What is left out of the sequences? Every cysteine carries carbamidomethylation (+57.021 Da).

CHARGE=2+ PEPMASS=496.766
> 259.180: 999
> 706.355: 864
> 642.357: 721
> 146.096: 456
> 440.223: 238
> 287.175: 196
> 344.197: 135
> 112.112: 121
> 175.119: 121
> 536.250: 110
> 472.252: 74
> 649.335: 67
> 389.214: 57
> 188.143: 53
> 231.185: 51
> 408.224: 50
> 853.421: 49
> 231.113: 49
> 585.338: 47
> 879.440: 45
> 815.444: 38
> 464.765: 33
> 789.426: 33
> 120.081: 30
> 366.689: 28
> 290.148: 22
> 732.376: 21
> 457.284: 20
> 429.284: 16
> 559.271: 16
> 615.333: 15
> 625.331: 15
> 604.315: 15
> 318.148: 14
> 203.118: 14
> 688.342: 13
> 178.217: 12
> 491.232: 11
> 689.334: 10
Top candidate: [Delta:H(2)C(2)]-IFGLM[Oxidation]VDR (confidence 0.65); another sequence or form (confidence 0.35)
Fragment ions: a1 = 112.112, imm F = 120.081, y1 = 175.119, a2 = 259.180, b2 = 287.175, y2 = 290.148, internal GLM[Oxidation] = 318.148, b3 = 344.197, y3 = 389.214, a4 = 429.284, b4 = 457.284, prec-CH4SO(2+) = 464.765, y4-CH4SO = 472.252, y4 = 536.250, y5-CH4SO = 585.338, b5 = 604.315, y6-CH4SO = 642.357, y5 = 649.335, y6-H2O = 688.342, y6-NH3 = 689.334, y6 = 706.355, y7-CH4SO = 789.426, y7 = 853.421

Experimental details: The sample: run type: standard; material: synthetic tryptic peptide pool. The instrument in this experiment was Orbitrap Fusion ETD; ions were fragmented by HCD. Source: synthetic peptides.